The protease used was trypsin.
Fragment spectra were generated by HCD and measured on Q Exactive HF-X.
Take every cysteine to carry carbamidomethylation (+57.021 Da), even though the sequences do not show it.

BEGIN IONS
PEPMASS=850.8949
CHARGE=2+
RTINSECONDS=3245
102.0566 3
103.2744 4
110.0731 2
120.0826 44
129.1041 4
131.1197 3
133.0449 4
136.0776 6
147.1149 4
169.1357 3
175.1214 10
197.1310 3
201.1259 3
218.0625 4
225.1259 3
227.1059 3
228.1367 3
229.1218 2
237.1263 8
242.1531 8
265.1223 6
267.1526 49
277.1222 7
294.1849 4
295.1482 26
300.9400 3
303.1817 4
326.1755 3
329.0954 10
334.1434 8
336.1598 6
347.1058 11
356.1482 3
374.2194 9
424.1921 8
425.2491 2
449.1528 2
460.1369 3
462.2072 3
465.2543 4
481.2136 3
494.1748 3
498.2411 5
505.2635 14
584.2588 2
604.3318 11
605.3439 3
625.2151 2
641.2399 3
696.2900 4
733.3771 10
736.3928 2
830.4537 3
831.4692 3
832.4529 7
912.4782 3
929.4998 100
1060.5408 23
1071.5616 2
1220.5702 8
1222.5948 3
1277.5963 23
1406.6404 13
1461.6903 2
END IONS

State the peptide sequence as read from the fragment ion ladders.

The precursor appears at m/z 850.8949 with charge 2+; its neutral mass is 1699.775 Da.

y ladder, starting at 19.018 for water plus a proton, read from the C-terminus:
y1 175.1214: +156.1036 = R
y2 303.1817: +128.0603 = Q
y3 374.2194: +71.0377 = A
y4 505.2635: +131.0441 = M
y5 604.3318: +99.0683 = V
y6 733.3771: +129.0453 = E
y7 832.4529: +99.0758 = V
y8 929.4998: +97.0469 = P
y9 1060.5408: +131.0410 = M
y10 1220.5702: +160.0294 = C(+57.02)
y11 1277.5963: +57.0261 = G
y12 1406.6404: +129.0441 = E
Whole peptide (MH+) minus the last y ion: 294.14 = a mass that would fit F + F

b fragments, read from the N-terminus, starting with one proton (1.007):
b2 295.1482: +294.1409 = a mass that would fit F + F
b3 424.1921: +129.0439 = E
b4 481.2136: +57.0215 = G

Together the steps give [gap 294.1409]EGCMPVEVMAQR, with each open stretch written as its mass.

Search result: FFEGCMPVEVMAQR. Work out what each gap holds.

294.1409 Da is FF, whose residues add up to 294.137.
Its calculated mass is 1699.752 Da, and the precursor gives 1699.775.

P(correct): 99%
Ions assigned:
| m/z | ion |
|---|---|
| 102.0566 | immonium E |
| 120.0826 | immonium F |
| 133.0449 | immonium C(cam) |
| 169.1357 | internal-PV-28 |
| 175.1214 | y(1) |
| 197.1310 | internal-PV |
| 201.1259 | internal-VE-28 |
| 218.0625 | internal-GC |
| 229.1218 | internal-VE |
| 267.1526 | a(2) |
| 277.1222 | internal-FE |
| 295.1482 | b(2) |
| 303.1817 | y(2) |
| 326.1755 | internal-PVE |
| 329.0954 | internal-EGC-18 |
| 334.1434 | internal-FEG |
| 347.1058 | internal-EGC |
| 374.2194 | y(3) |
| 424.1921 | b(3) |
| 465.2543 | y(8)^2 |
| 481.2136 | b(4) |
| 494.1748 | internal-FEGC |
| 505.2635 | y(4) |
| 604.3318 | y(5) |
| 733.3771 | y(6) |
| 832.4529 | y(7) |
| 912.4782 | y(8)-17 |
| 929.4998 | y(8) |
| 1060.5408 | y(9) |
| 1220.5702 | y(10) |
| 1277.5963 | y(11) |
| 1406.6404 | y(12) |